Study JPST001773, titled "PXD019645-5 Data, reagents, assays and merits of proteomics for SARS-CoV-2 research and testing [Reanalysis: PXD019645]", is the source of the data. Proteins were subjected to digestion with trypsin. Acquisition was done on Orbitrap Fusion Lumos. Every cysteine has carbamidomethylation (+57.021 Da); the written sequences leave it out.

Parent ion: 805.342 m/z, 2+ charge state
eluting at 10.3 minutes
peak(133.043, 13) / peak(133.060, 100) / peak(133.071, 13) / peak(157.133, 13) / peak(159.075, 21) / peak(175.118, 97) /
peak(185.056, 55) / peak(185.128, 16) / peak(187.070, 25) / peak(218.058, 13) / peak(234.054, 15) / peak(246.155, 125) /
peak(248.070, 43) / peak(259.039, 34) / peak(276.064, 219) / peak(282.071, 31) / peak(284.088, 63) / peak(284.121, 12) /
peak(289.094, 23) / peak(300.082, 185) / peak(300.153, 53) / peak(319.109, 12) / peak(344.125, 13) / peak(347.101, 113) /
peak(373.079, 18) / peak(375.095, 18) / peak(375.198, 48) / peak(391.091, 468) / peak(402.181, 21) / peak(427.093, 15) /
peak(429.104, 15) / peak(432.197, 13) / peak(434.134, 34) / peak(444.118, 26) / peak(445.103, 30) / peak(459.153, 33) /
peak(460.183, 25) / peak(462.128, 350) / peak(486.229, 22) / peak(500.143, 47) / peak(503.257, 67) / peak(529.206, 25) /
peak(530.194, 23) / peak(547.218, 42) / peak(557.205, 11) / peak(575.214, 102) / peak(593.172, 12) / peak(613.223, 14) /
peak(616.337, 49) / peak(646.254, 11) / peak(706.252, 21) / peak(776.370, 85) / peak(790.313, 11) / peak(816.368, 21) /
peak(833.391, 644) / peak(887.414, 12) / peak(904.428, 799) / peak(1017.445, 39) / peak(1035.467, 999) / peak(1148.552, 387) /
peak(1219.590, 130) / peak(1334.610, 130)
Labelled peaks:
133.04: imm. C(cam)
157.13: int(AL-CO)
159.08: int(DA-CO)
175.12: y1
185.13: int(AL)
187.07: int(DA)
218.06: int(GC)
246.16: y2
248.07: a2
276.06: b2
289.09: int(AGC)
300.15: int(DAL)
347.10: int(CDA)
373.08: b3-H2O
375.20: y3
391.09: b3
402.18: int(CIQ)
434.13: a4
444.12: b4-H2O
460.18: int(CDAL)
462.13: b4
486.23: y4-NH3
503.26: y4
547.22: a5
557.21: b5-H2O
575.21: b5
616.34: y5
706.25: b6
776.37: y6
816.37: y7-NH3
833.39: y7
904.43: y8
1035.47: y9
1148.55: y10
1219.59: y11
1334.61: y12
Possible identities:
1) DCDALMAGCIQEAR, weak
2) DCDALMAGCLQEAR, weak
Precursor neutral mass: 1608.669 Da